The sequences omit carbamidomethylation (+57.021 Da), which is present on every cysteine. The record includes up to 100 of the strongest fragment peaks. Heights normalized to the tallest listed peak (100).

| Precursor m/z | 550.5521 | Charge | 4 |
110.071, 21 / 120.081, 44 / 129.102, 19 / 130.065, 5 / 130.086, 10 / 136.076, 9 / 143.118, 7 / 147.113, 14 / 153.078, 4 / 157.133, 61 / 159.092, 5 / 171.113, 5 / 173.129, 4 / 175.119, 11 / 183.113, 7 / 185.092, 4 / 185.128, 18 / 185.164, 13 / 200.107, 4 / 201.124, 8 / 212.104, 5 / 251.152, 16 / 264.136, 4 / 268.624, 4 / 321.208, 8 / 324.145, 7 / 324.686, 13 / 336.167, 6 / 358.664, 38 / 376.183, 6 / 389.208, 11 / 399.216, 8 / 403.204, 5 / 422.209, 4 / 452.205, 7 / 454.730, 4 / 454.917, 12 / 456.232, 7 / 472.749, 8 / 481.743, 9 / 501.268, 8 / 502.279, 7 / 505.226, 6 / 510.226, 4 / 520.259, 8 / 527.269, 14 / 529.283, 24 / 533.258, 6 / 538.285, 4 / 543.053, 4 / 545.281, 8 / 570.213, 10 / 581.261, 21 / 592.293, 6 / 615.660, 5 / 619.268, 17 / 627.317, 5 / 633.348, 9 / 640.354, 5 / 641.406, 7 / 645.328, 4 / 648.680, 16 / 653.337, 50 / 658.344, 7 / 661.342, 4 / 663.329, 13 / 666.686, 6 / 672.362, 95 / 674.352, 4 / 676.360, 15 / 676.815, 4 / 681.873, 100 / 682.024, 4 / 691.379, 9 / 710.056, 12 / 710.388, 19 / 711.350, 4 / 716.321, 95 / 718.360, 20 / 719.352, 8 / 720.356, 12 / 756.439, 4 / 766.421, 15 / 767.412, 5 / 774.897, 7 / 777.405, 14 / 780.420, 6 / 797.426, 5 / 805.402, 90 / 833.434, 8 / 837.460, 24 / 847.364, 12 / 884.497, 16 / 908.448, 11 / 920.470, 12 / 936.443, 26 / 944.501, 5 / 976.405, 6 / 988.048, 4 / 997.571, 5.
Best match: ALAVNPRDPPRWSVLAGHSR (99%)
Chemical formula: C97H155N33O26
Calculated monoisotopic mass: 2198.1821 Da
Intensity explained: 32%
Backbone bonds with an ion: 11 of 19
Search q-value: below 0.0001
Organism: Mus musculus
Observed mass: 2198.179 Da
Matched peaks: 175.12 = y1, 200.11 = y3++, 456.23 = y4, 527.27 = y5, 264.14 = y5++, 640.35 = y6, 633.35 = y11++, 681.87 = y12++, 454.92 = y12+++, 615.66 = y16+++, 648.68 = y17+++, 672.36 = y18+++, 710.06 = y19+++, 185.13 = b2, 837.46 = b8, 780.42 = b14++, 157.13 = a2, 110.07 = imm(H), 159.09 = imm(W), 710.39 = y19+++ iso1

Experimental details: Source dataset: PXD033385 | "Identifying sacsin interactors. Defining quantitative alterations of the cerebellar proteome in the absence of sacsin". Organisms in this study: Homo sapiens and Mus musculus. Sample conditions: strain: C57BL/6; material: cerebellum; genotype: Sacs knockout; extract: whole tissue lysate (8 M urea); method: Orbitrap Exploris 480. Digestion: trypsin. How were the ions fragmented? By HCD.